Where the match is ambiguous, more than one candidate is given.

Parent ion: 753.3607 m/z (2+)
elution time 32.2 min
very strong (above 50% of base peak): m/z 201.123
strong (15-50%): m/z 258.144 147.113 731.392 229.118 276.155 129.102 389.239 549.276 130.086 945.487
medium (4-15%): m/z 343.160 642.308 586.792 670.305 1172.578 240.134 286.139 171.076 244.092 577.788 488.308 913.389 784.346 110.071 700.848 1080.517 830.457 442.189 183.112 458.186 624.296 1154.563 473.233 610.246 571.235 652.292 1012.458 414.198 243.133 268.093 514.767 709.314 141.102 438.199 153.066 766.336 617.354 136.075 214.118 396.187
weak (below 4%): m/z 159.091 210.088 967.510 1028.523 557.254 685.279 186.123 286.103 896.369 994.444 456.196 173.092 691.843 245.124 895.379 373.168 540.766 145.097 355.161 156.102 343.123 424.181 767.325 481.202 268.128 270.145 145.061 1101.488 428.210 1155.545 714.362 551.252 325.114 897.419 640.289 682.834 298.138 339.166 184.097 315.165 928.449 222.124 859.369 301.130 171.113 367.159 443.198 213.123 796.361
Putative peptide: DLGSM[Carbamidomethyl]DVNEVIEK [weak, 60%] or [Carbamidomethyl]-DLGSMDVNEVIEK [very weak, 10%]
Assigned peaks for the first candidate:
| m/z | ion |
|---|---|
| 129.102 | y1-H2O |
| 130.086 | y1-NH3 |
| 145.061 | int(GS) |
| 147.113 | y1 |
| 171.113 | int(LG) |
| 186.123 | int(VN-CO) |
| 201.123 | a2 |
| 214.118 | int(VN) |
| 229.118 | b2 |
| 243.133 | int(IE) |
| 244.092 | int(NE) |
| 258.144 | a3 |
| 268.128 | b3-H2O |
| 276.155 | y2 |
| 286.139 | b3 |
| 343.160 | int(VNE) |
| 355.161 | b4-H2O |
| 373.168 | b4 |
| 389.239 | y3 |
| 458.186 | int(DVNE) |
| 488.308 | y4 |
| 617.354 | y5 |
| 714.362 | y6-NH3 |
| 731.392 | y6 |
| 830.457 | y7 |
| 945.487 | y8 |

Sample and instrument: Species of origin: Escherichia coli. Digest: trypsin. Measured on Q Exactive (HCD).